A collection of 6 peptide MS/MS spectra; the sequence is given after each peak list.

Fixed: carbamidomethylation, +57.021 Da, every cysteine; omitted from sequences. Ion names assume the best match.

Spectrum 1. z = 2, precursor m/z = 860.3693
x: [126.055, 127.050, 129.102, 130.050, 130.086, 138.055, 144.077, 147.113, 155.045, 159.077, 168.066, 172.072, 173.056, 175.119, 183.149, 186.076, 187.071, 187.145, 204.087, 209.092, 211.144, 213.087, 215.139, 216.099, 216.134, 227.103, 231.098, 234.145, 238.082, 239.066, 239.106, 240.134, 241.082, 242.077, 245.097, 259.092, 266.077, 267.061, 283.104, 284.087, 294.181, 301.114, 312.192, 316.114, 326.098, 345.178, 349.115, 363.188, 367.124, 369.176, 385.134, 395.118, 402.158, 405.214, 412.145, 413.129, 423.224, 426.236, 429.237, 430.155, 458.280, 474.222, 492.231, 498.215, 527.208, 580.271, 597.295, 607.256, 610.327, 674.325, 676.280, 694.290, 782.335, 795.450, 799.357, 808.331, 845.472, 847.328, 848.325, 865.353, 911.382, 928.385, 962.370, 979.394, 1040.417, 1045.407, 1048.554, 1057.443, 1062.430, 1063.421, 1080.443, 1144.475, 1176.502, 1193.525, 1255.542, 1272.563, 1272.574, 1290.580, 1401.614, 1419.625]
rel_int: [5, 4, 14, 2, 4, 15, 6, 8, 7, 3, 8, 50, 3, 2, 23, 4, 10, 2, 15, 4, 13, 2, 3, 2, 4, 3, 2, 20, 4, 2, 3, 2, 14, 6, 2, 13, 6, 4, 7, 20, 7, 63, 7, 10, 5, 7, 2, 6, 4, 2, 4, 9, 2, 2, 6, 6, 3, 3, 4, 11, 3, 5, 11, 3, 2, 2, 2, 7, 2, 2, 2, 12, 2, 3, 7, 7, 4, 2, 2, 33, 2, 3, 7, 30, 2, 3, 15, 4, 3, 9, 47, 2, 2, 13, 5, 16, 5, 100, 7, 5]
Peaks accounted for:
| m/z | ion |
|---|---|
| 1290.580 | y12 |
| 301.114 | b3 |
| 172.072 | b2 |
| 1080.443 | y10 |
| 865.353 | y8 |
| 979.394 | y9 |
| 183.149 | internal-PL-CO |
| 284.087 | b3-NH3 |
| 234.145 | y2 |
| 241.082 | internal-EE-H2O |
| 129.102 | y1-H2O |
| 259.092 | internal-EE |
| 1193.525 | y11 |
| 211.144 | internal-PL |
| 694.290 | y6 |
| 492.231 | y4 |
| 430.155 | b4 |
| 187.071 | internal-GE |
| 316.114 | internal-GEE |
| 1063.421 | y10-NH3 |
| 147.113 | y1 |
| 962.370 | y9-NH3 |
| 312.192 | internal-PLT |
| 808.331 | y7 |
| 294.181 | internal-PLT-H2O |
| 155.045 | b2-NH3 |
| 607.256 | y5 |
| 283.104 | b3-H2O |
| 1401.614 | y13-H2O |
| 345.178 | y3-H2O |
| 413.129 | b4-NH3 |
| 412.145 | b4-H2O |
| 144.077 | a2 |
| 363.188 | y3 |
| 1419.625 | y13 |
| 474.222 | y4-H2O |
| 1272.574 | y12-H2O |
| 130.086 | y1-NH3 |
| 216.134 | y2-H2O |
| 209.092 | internal-EP-H2O |
| 426.236 | internal-PLTN |
| 227.103 | internal-EP |
| 159.077 | internal-GE-CO |
| 1062.430 | y10-H2O |
| 215.139 | internal-LT |
| 848.325 | y8-NH3 |
| 187.145 | internal-LT-CO |
| 1176.502 | y11-NH3 |
| 216.099 | internal-TN |
| 676.280 | y6-H2O |
| 527.208 | b5 |
| 597.295 | internal-PLTNGN |
| 231.098 | internal-EE-CO |
Sequence: NGEEPLTNGNSDEESK [confident]

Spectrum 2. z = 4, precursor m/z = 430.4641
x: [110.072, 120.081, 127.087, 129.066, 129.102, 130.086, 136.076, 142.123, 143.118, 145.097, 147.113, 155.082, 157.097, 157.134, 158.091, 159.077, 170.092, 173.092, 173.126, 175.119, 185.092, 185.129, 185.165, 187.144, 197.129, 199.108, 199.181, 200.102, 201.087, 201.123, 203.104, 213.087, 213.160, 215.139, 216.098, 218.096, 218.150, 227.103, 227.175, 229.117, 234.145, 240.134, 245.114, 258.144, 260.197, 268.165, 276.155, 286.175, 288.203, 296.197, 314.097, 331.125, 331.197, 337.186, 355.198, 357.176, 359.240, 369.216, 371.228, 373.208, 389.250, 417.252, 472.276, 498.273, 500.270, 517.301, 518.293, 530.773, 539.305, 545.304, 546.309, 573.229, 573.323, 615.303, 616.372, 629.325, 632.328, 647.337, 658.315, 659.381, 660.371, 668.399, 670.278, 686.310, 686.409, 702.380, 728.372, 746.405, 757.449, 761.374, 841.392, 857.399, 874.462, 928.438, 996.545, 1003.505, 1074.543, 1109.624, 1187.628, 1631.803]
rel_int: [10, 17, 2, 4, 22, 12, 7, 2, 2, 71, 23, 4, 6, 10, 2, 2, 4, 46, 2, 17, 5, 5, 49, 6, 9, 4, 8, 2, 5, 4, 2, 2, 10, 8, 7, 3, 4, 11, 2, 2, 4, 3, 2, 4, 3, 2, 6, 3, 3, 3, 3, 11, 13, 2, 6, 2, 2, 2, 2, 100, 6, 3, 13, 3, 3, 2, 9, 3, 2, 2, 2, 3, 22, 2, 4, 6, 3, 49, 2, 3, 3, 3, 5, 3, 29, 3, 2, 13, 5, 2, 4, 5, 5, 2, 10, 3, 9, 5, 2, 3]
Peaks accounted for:
| m/z | ion |
|---|---|
| 147.113 | y1 |
| 129.102 | y1-H2O |
| 120.081 | immonium F |
| 331.197 | y3 |
| 130.086 | y1-NH3 |
| 157.097 | a2 |
| 185.092 | b2 |
| 234.145 | y2 |
| 702.380 | y6 |
| 686.310 | b12-NH3^2 |
| 1631.803 | y14 |
| 530.773 | y9-NH3^2 |
Sequence: SPDADRDIFNEKPSK [fairly confident]

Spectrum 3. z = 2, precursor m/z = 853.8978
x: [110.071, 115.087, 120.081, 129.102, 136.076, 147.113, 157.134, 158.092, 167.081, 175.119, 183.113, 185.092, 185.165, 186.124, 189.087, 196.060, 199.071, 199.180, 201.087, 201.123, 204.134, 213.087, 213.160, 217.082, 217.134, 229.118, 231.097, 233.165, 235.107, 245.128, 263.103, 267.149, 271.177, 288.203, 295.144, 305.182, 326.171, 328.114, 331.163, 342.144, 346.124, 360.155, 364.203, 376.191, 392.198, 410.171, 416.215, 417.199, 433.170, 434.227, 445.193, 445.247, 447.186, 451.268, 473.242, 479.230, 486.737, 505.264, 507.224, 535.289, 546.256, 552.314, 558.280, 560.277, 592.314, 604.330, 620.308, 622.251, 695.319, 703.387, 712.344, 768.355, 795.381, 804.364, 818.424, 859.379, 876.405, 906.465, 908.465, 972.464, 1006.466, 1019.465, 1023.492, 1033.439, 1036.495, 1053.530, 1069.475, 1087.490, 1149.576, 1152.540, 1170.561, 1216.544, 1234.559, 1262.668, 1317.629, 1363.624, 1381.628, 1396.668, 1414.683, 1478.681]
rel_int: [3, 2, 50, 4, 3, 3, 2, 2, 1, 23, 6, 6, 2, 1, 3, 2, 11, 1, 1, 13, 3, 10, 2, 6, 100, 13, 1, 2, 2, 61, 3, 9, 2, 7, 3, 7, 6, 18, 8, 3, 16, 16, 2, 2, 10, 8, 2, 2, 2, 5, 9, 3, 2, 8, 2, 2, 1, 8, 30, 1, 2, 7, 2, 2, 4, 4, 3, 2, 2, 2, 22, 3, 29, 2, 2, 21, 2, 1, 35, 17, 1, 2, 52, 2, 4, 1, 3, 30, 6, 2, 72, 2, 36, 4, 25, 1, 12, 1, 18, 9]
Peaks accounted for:
| m/z | ion |
|---|---|
| 1170.561 | y9-CH4SO |
| 1023.492 | y8-CH4SO |
| 120.081 | immonium F |
| 1234.559 | y9 |
| 908.465 | y7-CH4SO |
| 507.224 | internal-DPFF |
| 1087.490 | y8 |
| 795.381 | y6-CH4SO |
| 1317.629 | y10-CH4SO |
| 175.119 | y1 |
| 712.344 | y5 |
| 859.379 | y6 |
| 1414.683 | y11-CH4SO |
| 972.464 | y7 |
| 360.155 | internal-DPF |
| 229.118 | b2 |
| 201.123 | a2 |
| 1381.628 | y10 |
| 392.198 | internal-PFF |
| 1478.681 | y11 |
| 410.171 | internal-FFD |
| 451.268 | y3 |
| 552.314 | y4 |
| 288.203 | y2 |
| 326.171 | b3 |
| 592.314 | a5 |
| 620.308 | b5 |
| 136.076 | immonium Y |
| 445.247 | a4 |
| 1069.475 | y8-H2O |
| 473.242 | b4 |
| 1216.544 | y9-H2O |
| 158.092 | y1-NH3 |
| 695.319 | y5-NH3 |
| 271.177 | y2-NH3 |
| 486.737 | y7^2 |
| 535.289 | y4-NH3 |
| 1363.624 | y10-H2O |
Sequence: IDPFFDIM[Oxidation]CTYLR [confident]

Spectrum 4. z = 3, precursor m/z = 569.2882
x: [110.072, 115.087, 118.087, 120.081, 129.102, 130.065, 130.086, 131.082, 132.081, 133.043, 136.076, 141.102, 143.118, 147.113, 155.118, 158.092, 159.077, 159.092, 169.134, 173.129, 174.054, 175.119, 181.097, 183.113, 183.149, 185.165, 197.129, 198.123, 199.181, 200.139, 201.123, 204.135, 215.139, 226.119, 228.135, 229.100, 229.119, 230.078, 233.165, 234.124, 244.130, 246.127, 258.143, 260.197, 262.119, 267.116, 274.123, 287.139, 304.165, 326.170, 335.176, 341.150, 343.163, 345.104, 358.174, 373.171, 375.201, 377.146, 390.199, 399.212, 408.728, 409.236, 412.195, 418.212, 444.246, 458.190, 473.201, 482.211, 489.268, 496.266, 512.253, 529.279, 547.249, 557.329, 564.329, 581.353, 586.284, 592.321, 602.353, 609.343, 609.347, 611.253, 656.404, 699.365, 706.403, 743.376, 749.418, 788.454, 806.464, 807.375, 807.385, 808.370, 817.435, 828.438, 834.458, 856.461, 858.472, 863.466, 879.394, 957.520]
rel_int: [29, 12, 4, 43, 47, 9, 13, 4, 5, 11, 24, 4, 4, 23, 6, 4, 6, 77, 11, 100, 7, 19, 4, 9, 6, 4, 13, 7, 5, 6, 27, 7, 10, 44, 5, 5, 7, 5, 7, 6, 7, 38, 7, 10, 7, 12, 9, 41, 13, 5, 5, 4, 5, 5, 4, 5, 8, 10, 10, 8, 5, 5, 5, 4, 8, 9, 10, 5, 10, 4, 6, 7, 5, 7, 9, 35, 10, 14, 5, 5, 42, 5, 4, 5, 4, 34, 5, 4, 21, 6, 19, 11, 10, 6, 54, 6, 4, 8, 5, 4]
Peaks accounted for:
| m/z | ion |
|---|---|
| 173.129 | a2 |
| 129.102 | y1-H2O |
| 743.376 | y7-CH4SO |
| 201.123 | b2 |
| 147.113 | y1 |
| 130.086 | y1-NH3 |
| 183.113 | b2-H2O |
| 204.135 | y2 |
| 856.461 | y8-CH4SO |
| 807.375 | y7 |
| 611.253 | y5 |
| 335.176 | y3 |
| 482.211 | y4 |
| 418.212 | y4-CH4SO |
Sequence: SLIDNDKIPVEM[Oxidation]MGK [fairly confident] / SLIDNDKIPVEMM[Oxidation]GK [doubtful]
These differ only in where the modification sits.

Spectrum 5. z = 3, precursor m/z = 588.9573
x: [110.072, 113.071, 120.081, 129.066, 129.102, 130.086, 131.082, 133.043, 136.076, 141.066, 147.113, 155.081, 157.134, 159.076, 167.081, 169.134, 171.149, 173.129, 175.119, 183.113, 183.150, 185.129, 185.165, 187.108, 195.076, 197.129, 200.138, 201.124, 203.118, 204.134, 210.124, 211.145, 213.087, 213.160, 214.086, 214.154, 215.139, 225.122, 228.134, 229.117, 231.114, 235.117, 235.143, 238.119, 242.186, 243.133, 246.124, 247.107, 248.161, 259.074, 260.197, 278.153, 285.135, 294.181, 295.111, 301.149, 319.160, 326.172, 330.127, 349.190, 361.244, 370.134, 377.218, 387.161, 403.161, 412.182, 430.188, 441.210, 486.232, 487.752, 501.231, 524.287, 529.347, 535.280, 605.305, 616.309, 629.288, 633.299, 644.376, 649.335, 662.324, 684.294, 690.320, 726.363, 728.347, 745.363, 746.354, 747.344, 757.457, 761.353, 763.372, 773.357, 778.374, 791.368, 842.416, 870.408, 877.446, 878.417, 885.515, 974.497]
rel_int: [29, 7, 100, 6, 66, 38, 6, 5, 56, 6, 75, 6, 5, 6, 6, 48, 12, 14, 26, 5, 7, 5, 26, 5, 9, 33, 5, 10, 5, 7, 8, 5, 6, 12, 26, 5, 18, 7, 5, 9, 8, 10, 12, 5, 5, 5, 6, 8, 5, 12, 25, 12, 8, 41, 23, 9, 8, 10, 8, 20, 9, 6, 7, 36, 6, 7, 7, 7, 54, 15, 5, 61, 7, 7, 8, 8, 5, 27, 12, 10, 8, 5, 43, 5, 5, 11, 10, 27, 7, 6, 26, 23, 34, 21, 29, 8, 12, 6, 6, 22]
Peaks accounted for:
| m/z | ion |
|---|---|
| 120.081 | immonium F |
| 147.113 | y1 |
| 129.102 | y1-H2O |
| 486.232 | b4 |
| 690.320 | b6 |
| 130.086 | y1-NH3 |
| 387.161 | b3 |
| 778.374 | y7 |
| 633.299 | b5 |
| 763.372 | a7 |
| 773.357 | b7-H2O |
| 974.497 | y9 |
| 791.368 | b7 |
| 349.190 | y3 |
| 487.752 | y9^2 |
| 278.153 | y2 |
| 877.446 | y8 |
| 649.335 | y6 |
| 326.172 | internal-PVE |
| 301.149 | internal-NSV |
| 870.408 | b8-H2O |
| 605.305 | a5 |
| 330.127 | internal-DDV |
| 662.324 | a6 |
| 761.353 | y7-NH3 |
| 370.134 | b3-NH3 |
Sequence: RDDVFGTPVENSVAMK [confident]

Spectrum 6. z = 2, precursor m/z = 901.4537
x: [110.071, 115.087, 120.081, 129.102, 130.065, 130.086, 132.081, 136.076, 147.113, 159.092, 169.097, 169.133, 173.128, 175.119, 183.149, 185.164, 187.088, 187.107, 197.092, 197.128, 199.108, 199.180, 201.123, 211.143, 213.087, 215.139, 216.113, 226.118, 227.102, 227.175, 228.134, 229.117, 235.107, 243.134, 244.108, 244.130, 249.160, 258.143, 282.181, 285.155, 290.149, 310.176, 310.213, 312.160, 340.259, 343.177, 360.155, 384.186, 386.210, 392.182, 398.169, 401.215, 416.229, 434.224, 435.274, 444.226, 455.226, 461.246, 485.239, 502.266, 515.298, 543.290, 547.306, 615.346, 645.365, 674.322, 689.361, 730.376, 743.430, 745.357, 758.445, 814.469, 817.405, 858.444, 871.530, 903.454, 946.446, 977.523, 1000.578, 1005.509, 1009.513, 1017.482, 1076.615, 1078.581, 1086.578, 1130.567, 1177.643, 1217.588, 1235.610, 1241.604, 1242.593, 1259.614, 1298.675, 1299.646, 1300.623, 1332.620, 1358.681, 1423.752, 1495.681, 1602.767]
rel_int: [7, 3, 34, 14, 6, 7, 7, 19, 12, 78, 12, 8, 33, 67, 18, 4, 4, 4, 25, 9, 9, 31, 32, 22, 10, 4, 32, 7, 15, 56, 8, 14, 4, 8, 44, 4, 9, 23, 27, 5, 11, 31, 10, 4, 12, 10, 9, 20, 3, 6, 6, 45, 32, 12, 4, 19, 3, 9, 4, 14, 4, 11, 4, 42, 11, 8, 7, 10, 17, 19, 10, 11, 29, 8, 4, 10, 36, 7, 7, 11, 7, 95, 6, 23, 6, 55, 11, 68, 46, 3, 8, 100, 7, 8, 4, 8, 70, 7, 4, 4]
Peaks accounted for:
| m/z | ion |
|---|---|
| 1259.614 | y11 |
| 1017.482 | y9 |
| 159.092 | immonium W |
| 1358.681 | y12 |
| 175.119 | y1 |
| 1130.567 | y10 |
| 401.215 | y3 |
| 244.108 | internal-GW |
| 615.346 | y5 |
| 946.446 | y8 |
| 173.128 | a2 |
| 201.123 | b2 |
| 216.113 | internal-GW-CO |
| 416.229 | a4 |
| 817.405 | y7 |
| 258.143 | b3 |
| 384.186 | y3-NH3 |
| 444.226 | b4 |
| 227.102 | internal-PE |
| 229.117 | internal-VE |
| 502.266 | y4 |
| 543.290 | b5 |
| 730.376 | y6 |
| 343.177 | internal-GWV |
| 199.108 | internal-TP |
| 197.128 | internal-LT-H2O |
| 1242.593 | y11-NH3 |
| 243.134 | internal-EI |
| 485.239 | y4-NH3 |
| 215.139 | internal-LT |
| 515.298 | a5 |
| 1241.604 | y11-H2O |
Sequence: SLGWVEIAESDLTPER [confident]

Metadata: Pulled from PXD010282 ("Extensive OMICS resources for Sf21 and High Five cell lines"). Species in the dataset: Spodoptera frugiperda and Trichoplusia ni. The peptides come from proteins digested with trypsin. Charge deconvolution was applied to those fragments whose charge was readable.